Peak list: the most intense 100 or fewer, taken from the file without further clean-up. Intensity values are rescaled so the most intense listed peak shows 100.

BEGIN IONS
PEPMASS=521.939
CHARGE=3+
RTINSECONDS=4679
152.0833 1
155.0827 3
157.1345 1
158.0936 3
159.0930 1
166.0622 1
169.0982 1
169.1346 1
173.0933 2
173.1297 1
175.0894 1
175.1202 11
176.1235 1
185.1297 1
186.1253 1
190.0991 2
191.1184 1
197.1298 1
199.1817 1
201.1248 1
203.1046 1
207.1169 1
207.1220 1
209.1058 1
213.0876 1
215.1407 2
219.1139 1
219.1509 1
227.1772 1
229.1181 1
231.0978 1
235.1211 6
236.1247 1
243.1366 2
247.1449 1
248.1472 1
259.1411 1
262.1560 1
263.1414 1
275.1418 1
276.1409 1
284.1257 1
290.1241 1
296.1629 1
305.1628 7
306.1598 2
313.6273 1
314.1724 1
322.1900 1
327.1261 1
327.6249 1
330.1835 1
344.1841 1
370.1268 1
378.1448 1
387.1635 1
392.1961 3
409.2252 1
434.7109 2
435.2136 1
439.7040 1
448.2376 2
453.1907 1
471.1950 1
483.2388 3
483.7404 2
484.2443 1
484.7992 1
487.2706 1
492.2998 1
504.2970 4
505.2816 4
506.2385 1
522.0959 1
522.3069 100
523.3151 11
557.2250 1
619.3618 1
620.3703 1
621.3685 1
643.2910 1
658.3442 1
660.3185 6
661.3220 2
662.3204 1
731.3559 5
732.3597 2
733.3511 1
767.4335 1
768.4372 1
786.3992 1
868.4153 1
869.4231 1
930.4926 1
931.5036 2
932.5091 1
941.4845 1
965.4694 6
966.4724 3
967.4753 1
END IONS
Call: ATELAIPHAPDC[+57.0215]LR
Chance of being right: 99%
PTMs: carbamidomethylation on C12
Share of listed intensity explained: 25%
Bond coverage: 7 of 13
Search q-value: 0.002
Residues whose order the peaks leave open: A1-T2, E3-I6, P10-D11, C12-L13
Ions assigned: [(155.0827, "b2-H2O+"), (158.0936, "y1-NH3+"), (173.0933, "b2+"), (175.1202, "y1+"), (176.1235, "y1+ isotope"), (284.1257, "b3-H2O+"), (296.1629, "int(ELA-H2O)"), (306.1598, "int(PHA)"), (314.1724, "int(ELA)"), (344.1841, "int(TEL)"), (434.7109, "y7++"), (435.2136, "y7++ isotope"), (448.2376, "y3+"), (483.2388, "y8++"), (483.7404, "y8++ isotope"), (484.2443, "y8++ 2nd isotope"), (643.2910, "y5-NH3+"), (660.3185, "y5+"), (661.3220, "y5+ isotope"), (662.3204, "y5+ 2nd isotope"), (731.3559, "y6+"), (732.3597, "y6+ isotope"), (868.4153, "y7+"), (869.4231, "y7+ isotope"), (965.4694, "y8+"), (966.4724, "y8+ isotope"), (967.4753, "y8+ 2nd isotope")]

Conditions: In terms of species, the sample is from Bombyx mori. The sample: material: whole animal; time: egg, freshly laid (white); stage: egg. Cleaved with trypsin. Setup: Orbitrap Exploris 480, HCD.